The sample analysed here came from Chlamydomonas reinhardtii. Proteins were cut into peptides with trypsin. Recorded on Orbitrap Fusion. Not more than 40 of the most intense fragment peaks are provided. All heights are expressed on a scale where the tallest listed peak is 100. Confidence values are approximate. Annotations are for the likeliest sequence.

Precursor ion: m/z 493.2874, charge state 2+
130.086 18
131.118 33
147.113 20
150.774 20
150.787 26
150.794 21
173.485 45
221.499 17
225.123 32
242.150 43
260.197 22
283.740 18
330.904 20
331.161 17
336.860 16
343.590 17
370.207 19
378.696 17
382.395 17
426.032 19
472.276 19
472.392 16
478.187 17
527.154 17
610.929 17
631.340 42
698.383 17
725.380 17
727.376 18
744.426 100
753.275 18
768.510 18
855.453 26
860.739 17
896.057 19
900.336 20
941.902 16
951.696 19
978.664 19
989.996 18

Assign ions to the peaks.
130.086 [y1-NH3] | 147.113 [y1] | 225.123 [b2-NH3] | 242.150 [b2] | 260.197 [y2] | 631.340 [y6] | 744.426 [y7] | 855.453 [y8-NH3]

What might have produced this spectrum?
LQLNDAALK
Certainty: confident, 99%